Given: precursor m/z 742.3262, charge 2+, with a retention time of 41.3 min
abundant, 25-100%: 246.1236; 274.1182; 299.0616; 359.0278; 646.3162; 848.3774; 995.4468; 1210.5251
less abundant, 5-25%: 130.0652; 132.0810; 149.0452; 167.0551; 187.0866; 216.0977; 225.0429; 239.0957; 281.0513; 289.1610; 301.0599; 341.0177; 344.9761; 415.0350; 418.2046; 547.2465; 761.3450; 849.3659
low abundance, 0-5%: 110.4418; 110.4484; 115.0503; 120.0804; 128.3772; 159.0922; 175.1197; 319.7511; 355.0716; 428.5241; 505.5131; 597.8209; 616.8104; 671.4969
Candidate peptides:
1. SWSQFSDVEENR | 99%
PTMs: none | Elemental formula: C63H90N18O24 | Precursor error: +0.2 ppm | Share of listed intensity explained: 44% | Bond coverage: 9 of 11 | Source protein: Bcl-2-like protein 1 (BCL2L1, Q07817) | Organism: Homo sapiens | Observed mass: 1482.638 Da
Peak identities: 175.1197 is y1 | 289.1610 is y2 | 418.2046 is y3 | 547.2465 is y4 | 646.3162 is y5 | 761.3450 is y6 | 848.3774 is y7 | 995.4468 is y8 | 1210.5251 is y10 | 274.1182 is b2 | 246.1236 is a2 | 216.0977 is SQ internal | 120.0804 is imm F | 159.0922 is imm W

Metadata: Organism: Homo sapiens. Fragmentation type: HCD.